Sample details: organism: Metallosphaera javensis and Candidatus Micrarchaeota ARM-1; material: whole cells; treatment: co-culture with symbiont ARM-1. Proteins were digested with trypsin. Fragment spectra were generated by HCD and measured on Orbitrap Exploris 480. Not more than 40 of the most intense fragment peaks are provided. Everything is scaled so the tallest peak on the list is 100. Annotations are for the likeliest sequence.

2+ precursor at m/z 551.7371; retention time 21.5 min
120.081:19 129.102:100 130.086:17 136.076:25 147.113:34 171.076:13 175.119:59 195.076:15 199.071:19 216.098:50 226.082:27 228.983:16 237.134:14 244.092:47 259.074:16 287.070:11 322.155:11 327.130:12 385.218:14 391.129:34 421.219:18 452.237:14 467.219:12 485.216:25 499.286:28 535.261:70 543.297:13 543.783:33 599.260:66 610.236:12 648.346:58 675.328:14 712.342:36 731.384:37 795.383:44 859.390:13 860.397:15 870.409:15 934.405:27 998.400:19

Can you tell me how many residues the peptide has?
Its length is 8 residues.

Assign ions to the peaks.
175.119 -> y1 +R; 322.155 -> y2 +M(+15.99); 485.216 -> y3 +Y; 599.260 -> y4 +N; 712.342 -> y5 +I; 859.390 -> y6 +M(+15.99); 244.092 -> b2 +NE; 391.129 -> b3 +M(+15.99); 421.219 -> y3-CH4SO; 535.261 -> y4-CH4SO; 648.346 -> y5-CH4SO; 795.383 -> y6-CH4SO; 226.082 -> b2-H2O; 327.130 -> b3-CH4SO; 216.098 -> a2; 136.076 -> Y immonium

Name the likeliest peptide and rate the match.
NEM(+15.99)INYM(+15.99)R - firm

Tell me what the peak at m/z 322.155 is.
m/z 322.155 corresponds to y2, i.e. the last 2 residues (MR), charge 1+.

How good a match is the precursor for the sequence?
The computed m/z is 551.7364; the error is therefore +1.2 ppm.

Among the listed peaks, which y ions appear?
y1, y2, y3, y4, y5 and y6.

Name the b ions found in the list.
b2 and b3.